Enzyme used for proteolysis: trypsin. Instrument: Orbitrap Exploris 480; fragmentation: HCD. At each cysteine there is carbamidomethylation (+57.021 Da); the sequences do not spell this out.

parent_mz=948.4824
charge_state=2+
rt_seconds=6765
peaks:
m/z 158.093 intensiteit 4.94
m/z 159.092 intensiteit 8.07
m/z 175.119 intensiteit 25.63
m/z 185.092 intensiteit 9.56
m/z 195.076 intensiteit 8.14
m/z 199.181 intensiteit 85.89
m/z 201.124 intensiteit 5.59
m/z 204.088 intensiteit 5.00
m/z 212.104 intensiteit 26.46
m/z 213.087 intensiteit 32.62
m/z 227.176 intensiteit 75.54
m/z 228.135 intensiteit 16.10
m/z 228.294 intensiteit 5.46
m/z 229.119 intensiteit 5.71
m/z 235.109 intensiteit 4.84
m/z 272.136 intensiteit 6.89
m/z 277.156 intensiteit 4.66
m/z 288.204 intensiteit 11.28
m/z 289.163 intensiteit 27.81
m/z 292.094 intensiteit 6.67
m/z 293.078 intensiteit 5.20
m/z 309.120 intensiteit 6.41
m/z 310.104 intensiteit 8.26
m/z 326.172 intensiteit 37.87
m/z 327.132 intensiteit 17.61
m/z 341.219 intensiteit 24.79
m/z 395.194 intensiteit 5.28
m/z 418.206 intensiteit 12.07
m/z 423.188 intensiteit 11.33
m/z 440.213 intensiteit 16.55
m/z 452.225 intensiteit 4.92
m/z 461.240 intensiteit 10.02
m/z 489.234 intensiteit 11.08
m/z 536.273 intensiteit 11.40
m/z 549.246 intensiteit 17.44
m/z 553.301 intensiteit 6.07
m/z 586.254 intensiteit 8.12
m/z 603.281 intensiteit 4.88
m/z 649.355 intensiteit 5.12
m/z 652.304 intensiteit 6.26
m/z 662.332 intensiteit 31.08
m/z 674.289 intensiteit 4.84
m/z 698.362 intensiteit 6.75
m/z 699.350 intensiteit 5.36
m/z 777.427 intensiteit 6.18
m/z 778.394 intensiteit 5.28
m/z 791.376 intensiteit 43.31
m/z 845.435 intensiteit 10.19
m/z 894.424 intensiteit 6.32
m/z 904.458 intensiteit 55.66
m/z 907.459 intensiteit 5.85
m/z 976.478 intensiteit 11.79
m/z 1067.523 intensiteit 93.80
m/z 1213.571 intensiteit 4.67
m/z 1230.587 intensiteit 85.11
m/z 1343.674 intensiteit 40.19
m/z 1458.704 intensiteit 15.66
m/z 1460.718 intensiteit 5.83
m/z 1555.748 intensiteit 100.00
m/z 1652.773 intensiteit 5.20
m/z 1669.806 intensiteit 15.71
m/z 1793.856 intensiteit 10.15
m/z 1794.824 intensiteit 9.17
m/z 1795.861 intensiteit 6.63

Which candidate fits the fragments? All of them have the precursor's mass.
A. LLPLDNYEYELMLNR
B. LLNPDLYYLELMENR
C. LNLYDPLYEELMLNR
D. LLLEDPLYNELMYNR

Answer: B
Looking at matched b and y ions, we get 6 for A, 16 for B, 7 for C and 5 for D.

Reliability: 0.99
Ions assigned: y1-NH3 158.09, y1 175.12, PD-CO internal 185.09, a2 199.18, DL-CO internal 201.12, NP internal 212.10, PD internal 213.09, b2 227.18, LN internal 228.14, DL internal 229.12, y2-NH3 272.14, LY internal 277.16, y2 289.16, PDL internal 326.17, NPD internal 327.13, b3 341.22, y3 418.21, LNPD internal 440.21, PDLY internal 489.23, b5-NH3 536.27, y4 549.25, b5 553.30, b6-NH3 649.36, PDLYY internal 652.30, y5 662.33, y6 791.38, y7 904.46, y8 1067.52, y9-NH3 1213.57, y9 1230.59, y10 1343.67, y11 1458.70, y12 1555.75, y13-NH3 1652.77, y13 1669.81